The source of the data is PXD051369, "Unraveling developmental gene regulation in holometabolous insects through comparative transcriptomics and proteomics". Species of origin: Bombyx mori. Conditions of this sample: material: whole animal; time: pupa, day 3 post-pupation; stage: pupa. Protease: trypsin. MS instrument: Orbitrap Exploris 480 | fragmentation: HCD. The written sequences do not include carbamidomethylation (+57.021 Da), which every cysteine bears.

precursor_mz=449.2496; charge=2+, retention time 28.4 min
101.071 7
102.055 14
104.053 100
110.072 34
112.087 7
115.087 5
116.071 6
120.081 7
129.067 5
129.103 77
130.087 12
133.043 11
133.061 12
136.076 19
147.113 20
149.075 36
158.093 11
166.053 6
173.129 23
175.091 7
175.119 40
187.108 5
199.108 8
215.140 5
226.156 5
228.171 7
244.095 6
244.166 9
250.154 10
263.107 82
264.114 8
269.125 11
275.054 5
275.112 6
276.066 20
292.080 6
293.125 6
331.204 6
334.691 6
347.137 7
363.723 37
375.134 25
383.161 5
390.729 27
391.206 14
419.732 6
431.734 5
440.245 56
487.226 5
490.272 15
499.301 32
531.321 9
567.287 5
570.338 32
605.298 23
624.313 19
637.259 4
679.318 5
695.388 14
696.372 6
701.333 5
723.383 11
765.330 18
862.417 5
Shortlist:
1) [+42.0106]-ERAPAGVR (confidence 45%)
2) another sequence or form (confidence 55%)
Measured neutral mass: 896.485 Da
Labelled peaks: 440.245 (prec-H2O^2+); 175.119 (y1); 363.723 (y7^2+); 570.338 (y6); 499.301 (y5); 624.313 (b6); 102.055 (imm. E); 695.388 (a7); 158.093 (y1-NH3); 723.383 (b7); 250.154 (y5^2+); 112.087 (imm. R-NH3); 567.287 (b5)